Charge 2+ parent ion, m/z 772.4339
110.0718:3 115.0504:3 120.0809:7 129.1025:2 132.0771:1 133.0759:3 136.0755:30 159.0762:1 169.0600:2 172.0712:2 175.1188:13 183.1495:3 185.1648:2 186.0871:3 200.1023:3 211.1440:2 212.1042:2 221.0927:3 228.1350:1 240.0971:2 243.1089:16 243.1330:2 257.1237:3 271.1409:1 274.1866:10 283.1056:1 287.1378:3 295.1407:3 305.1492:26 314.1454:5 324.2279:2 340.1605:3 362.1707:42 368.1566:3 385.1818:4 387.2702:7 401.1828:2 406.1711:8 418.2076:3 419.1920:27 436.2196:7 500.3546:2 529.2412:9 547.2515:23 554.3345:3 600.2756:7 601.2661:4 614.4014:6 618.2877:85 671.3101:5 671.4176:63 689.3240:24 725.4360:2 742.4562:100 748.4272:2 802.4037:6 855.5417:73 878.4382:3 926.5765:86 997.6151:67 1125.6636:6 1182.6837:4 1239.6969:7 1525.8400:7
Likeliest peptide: (fo)-IYGGQAAIAGNIIVR - 90%
Modifications: formylation on the N-terminus; Molecular formula: C69H114N20O20; Calculated monoisotopic mass: 1542.8518 Da; Explained intensity: 91%; Bonds covered: 13 of 14; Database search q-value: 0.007; Protein: Large ribosomal subunit protein bL27 (rpmA, A5FJP6); Protein positions: 25-39; Order not shown by the fragments: I1-Y2
Fragment assignments:
110.0718 3 none
115.0504 3 int. GG
120.0809 7 none
129.1025 2 none
132.0771 1 none
133.0759 3 none
136.0755 30 imm. Y
159.0762 1 none
169.0600 2 none
172.0712 2 int. GN
175.1188 13 y1+
183.1495 3 none
185.1648 2 none
186.0871 3 int. GQ
200.1023 3 int. QA
211.1440 2 none
212.1042 2 none
221.0927 3 int. YG
228.1350 1 int. NI
240.0971 2 none
243.1089 16 int. GGQ
243.1330 2 none
257.1237 3 int. GQA
271.1409 1 int. QAA
274.1866 10 y2+
283.1056 1 none
287.1378 3 b2-H2O+
295.1407 3 none
305.1492 26 b2+
314.1454 5 int. GGQA
324.2279 2 none
340.1605 3 none
362.1707 42 b3+
368.1566 3 none
385.1818 4 none
387.2702 7 y3+
401.1828 2 b4-H2O+
406.1711 8 int. YGGQ
418.2076 3 none
419.1920 27 b4+
436.2196 7 none
500.3546 2 y4+
529.2412 9 b5-H2O+
547.2515 23 b5+
554.3345 3 none
600.2756 7 b6-H2O+
601.2661 4 b6-NH3+
614.4014 6 y5+
618.2877 85 b6+
671.3101 5 b7-H2O+
671.4176 63 y6+
689.3240 24 b7+
725.4360 2 y7-NH3+
742.4562 100 y7+
748.4272 2 none
802.4037 6 b8+
855.5417 73 y8+
878.4382 3 none
926.5765 86 y9+
997.6151 67 y10+
1125.6636 6 y11+
1182.6837 4 y12+
1239.6969 7 none
1525.8400 7 none

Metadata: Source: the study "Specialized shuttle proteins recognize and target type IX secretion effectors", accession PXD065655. Organism of origin: Flavobacterium johnsoniae. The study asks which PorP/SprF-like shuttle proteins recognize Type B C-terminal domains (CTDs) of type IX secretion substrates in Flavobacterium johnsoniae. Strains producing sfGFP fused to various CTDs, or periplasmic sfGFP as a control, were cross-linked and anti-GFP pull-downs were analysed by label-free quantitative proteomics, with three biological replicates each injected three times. Recorded for this sample: strain: CJ1827 (streptomycin-resistant derivative of ATCC 17061); material: cell lysate; medium: Casitone Yeast Extract (CYE); extract: anti-GFP co-immunoprecipitation after DSSO cross-linking. Enzyme: trypsin. Measured on Q Exactive Plus. Charge deconvolution was applied to those fragments whose charge was readable.